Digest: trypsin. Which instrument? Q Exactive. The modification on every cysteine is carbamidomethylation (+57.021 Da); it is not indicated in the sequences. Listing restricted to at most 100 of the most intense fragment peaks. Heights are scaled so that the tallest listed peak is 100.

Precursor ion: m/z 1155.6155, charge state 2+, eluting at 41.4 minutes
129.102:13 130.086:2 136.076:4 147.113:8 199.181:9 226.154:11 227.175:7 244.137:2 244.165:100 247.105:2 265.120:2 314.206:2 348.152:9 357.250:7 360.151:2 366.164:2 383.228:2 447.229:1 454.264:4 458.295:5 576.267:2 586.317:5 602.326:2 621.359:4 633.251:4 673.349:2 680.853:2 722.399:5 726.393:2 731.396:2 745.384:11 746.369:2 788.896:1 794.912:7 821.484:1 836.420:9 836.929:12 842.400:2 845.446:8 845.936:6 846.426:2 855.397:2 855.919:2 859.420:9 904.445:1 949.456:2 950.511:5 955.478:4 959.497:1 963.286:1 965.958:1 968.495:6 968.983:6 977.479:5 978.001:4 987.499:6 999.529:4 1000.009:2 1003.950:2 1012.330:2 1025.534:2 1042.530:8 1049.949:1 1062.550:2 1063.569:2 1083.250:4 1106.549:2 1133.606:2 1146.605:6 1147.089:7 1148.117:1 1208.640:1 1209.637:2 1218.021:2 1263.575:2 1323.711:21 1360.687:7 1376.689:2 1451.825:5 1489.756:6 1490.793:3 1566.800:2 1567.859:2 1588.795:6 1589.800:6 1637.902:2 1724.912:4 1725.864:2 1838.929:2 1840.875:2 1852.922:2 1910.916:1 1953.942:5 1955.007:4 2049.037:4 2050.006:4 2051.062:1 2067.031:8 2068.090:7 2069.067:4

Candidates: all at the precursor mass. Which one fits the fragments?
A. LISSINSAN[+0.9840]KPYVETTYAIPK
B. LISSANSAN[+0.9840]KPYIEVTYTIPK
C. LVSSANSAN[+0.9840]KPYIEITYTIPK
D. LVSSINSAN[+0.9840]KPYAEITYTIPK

The answer is B. Matched b and y ions: 9 for A, 31 for B, 13 for C and 13 for D.

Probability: 0.95
Interpreted peaks:
129.102 → y1-H2O
130.086 → y1-NH3
136.076 → immonium Y
147.113 → y1
199.181 → a2
226.154 → y2-H2O
227.175 → b2
244.165 → y2
247.105 → TY-H2O internal
265.120 → TY internal
314.206 → b3
348.152 → TYT-H2O internal
357.250 → y3
360.151 → SSAN internal
366.164 → TYT internal
383.228 → b4-H2O
454.264 → b5-H2O
458.295 → y4
586.317 → b6
621.359 → y5
673.349 → b7
680.853 → b13++
722.399 → y6
745.384 → b14++
794.912 → b15++
821.484 → y7
836.420 → b16-H2O++
836.929 → b16-NH3++
842.400 → b9-NH3
845.446 → b16++
859.420 → b9
950.511 → y8
968.495 → b18-H2O++
968.983 → b18-NH3++
977.479 → b18++
987.499 → b10
1025.534 → b19-NH3++
1042.530 → y19++
1146.605 → precursor-H2O++
1147.089 → precursor-NH3++
1208.640 → y10-H2O
1209.637 → y10-NH3
1323.711 → y11
1360.687 → b13
1451.825 → y12
1489.756 → b14
1588.795 → b15
1589.800 → b15 13C
1637.902 → y14
1724.912 → y15
1838.929 → y16
1852.922 → b17
1953.942 → b18
2049.037 → b19-H2O
2050.006 → b19-NH3
2067.031 → b19